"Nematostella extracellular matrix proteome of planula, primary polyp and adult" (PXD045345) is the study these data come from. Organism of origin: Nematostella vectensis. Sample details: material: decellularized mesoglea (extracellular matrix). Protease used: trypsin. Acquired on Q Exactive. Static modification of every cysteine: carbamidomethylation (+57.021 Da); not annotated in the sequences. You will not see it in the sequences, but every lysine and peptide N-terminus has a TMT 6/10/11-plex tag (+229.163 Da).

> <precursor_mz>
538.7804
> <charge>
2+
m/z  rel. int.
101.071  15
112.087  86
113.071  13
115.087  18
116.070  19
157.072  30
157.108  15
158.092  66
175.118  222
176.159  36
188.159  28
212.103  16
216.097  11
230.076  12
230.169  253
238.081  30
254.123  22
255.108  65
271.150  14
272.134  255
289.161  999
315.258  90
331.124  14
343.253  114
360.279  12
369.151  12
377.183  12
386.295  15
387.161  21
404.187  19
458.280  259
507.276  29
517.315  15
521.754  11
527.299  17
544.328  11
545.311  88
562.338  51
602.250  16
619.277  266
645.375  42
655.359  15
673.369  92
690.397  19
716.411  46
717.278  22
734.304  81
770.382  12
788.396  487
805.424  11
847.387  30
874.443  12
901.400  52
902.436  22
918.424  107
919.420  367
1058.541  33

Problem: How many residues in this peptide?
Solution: 7 residues in total.

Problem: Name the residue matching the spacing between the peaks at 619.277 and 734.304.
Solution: The interval measures 115.027 and matches aspartate (D), residue mass 115.027.

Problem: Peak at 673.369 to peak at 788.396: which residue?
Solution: The gap is 115.027, which matches aspartate (D), residue mass 115.027.

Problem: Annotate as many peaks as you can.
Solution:
175.12: y1
289.16: y2
404.19: y3
619.28: y5
734.30: y6
343.25: b1
458.28: b2
545.31: b3
673.37: b4
788.40: b5
902.44: b6
157.11: y1-18
158.09: y1-17
271.15: y2-18
272.13: y2-17
387.16: y3-17
602.25: y5-17
717.28: y6-17
527.30: b3-18
655.36: b4-18
770.38: b5-18
315.26: a1
517.32: a3
645.38: a4
874.44: a6
216.10: SQ internal
230.08: DN internal
331.12: DSQ internal
101.07: immonium Q
112.09: immonium R-17
230.17: intact tag

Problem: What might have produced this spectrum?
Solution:
- IDSQDNR (confidence 99%)

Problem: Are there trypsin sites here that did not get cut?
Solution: Count: 0.

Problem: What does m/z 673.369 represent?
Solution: The peak at m/z 673.369 is assigned to b4, which represents the first 4 residues (IDSQ), charge 1+.

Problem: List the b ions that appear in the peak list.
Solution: b1, b2, b3, b4, b5 and b6.

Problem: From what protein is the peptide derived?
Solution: Uncharacterized protein (NEMVEDRAFT_v1g238064, A7RGF1), residues 342 to 348.